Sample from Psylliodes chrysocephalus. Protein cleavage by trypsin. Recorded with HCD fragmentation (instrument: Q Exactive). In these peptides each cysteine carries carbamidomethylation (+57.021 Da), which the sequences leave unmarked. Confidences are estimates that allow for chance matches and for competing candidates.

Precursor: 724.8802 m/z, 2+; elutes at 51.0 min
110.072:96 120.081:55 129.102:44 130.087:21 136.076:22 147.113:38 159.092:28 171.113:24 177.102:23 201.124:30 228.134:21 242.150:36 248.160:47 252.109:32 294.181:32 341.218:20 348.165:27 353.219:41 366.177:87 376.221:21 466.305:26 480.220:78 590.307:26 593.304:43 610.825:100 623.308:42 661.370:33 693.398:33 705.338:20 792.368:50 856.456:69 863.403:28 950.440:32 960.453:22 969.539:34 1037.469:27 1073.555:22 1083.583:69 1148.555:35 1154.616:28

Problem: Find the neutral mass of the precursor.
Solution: 1447.746 Da = 2 × (m/z − 1.00728).

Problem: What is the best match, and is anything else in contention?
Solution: DIHNIYGFLQTK, probability 99%

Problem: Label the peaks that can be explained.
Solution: 147.11 is y1 | 248.16 is y2 | 376.22 is y3 | 693.40 is y6 | 856.46 is y7 | 969.54 is y8 | 1083.58 is y9 | 610.83 is y10++ | 366.18 is b3 | 480.22 is b4 | 593.30 is b5 | 960.45 is b8 | 129.10 is y1-H2O | 130.09 is y1-NH3 | 348.17 is b3-H2O | 201.12 is a2 | 228.13 is internal-NI | 252.11 is internal-HN | 110.07 is imm(H) | 120.08 is imm(F) | 136.08 is imm(Y)
Probably mixed in: VAAINAAGQGPWSSASDAICAR (3+, m/z 725.02): 171.11 is b2 | 242.15 is b3 | 590.31 is y5 | 705.34 is y6 | 792.37 is y7 | 863.40 is y8 | 950.44 is y9 | 1037.47 is y10